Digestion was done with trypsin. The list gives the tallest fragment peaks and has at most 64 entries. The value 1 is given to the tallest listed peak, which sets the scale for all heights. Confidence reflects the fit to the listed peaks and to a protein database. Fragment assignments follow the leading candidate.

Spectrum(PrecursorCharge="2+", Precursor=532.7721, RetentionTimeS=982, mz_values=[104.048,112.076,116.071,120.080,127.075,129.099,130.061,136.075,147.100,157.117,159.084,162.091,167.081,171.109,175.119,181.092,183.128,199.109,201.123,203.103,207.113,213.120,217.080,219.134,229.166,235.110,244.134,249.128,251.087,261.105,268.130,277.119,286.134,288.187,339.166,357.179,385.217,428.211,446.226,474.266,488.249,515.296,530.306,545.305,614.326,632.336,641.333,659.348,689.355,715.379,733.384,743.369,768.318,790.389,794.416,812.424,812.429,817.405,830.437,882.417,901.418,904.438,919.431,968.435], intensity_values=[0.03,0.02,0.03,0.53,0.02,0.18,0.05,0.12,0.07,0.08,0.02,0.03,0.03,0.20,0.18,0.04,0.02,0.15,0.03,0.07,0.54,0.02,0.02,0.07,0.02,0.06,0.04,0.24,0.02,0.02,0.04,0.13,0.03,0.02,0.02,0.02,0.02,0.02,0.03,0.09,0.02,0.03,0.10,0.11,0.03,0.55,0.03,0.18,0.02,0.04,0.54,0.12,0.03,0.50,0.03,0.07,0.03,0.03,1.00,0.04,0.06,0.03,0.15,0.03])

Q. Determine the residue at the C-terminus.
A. R, that is, arginine.

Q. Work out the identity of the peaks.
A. 120.080 is Imm-F, 175.119 is y1, 199.109 is int(PT), 207.113 is a2, 235.110 is b2, 357.179 is int(PTSA), 385.217 is y3-18, 428.211 is int(PTSAA), 474.266 is y4, 545.305 is y5, 614.326 is y6-18, 632.336 is y6, 715.379 is y7-18, 733.384 is y7, 812.424 is y8-18, 830.437 is y8

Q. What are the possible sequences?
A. SFPTSAAIDR - 99%
Probably co-isolated: FEMEQNLR, 2+, precursor 533.75. Ions: 277.119 is b2, 530.306 is y4, 659.348 is y5, 790.389 is y6, 919.431 is y7